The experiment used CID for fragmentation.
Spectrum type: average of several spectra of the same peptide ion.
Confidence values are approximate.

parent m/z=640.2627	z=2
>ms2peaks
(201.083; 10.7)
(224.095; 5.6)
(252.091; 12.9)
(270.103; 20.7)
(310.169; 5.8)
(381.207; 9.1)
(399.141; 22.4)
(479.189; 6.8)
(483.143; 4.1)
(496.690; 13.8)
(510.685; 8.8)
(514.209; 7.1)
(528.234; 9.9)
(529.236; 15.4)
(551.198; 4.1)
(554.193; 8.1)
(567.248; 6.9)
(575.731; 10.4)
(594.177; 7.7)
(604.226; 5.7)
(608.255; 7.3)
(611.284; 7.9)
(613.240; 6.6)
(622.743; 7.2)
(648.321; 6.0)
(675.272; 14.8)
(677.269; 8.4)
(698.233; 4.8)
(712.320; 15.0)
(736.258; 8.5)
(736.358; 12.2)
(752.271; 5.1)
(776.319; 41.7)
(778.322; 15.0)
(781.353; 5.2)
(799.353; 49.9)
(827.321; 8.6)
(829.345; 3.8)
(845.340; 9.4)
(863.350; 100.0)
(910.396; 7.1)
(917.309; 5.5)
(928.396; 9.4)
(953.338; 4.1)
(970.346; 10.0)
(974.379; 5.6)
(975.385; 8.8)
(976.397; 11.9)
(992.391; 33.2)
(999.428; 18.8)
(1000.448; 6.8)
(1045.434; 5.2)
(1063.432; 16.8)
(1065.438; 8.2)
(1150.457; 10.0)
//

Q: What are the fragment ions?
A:
| m/z | ion |
|---|---|
| 201.083 | internal AE |
| 270.103 | b3-H2O |
| 310.169 | y2 |
| 381.207 | y3 |
| 399.141 | b4-H2O |
| 483.143 | internal STM(+15.99)M(+15.99) |
| 496.690 | y8++ |
| 528.234 | y4 |
| 575.731 | y10++ |
| 608.255 | prec-CH4SO++ |
| 611.284 | y5-CH4SO |
| 675.272 | y5 |
| 712.320 | y6-CH4SO |
| 752.271 | b7 |
| 776.319 | y6 |
| 799.353 | y7-CH4SO |
| 845.340 | y7-H2O |
| 863.350 | y7 |
| 928.396 | y8-CH4SO |
| 970.346 | b9 |
| 974.379 | y8-H2O |
| 992.391 | y8 |
| 999.428 | y9-CH4SO |
| 1000.448 | y9-CH4SO iso1 |
| 1045.434 | y9-H2O |
| 1063.432 | y9 |
| 1150.457 | y10 |

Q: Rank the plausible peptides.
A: {"ESAESTM(+15.99)M(+15.99)AYK": "confident"}

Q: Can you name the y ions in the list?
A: y2, y3, y4, y5, y6, y7, y8, y9 and y10.

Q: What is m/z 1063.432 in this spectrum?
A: The annotation at m/z 1063.432 is y9, which stands for the last 9 residues (AESTMMAYK), charge 1+.

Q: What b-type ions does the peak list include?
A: b7 and b9.

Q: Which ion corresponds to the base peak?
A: Peak m/z 863.350 -> y7: the last 7 residues (STMMAYK), charge 1+.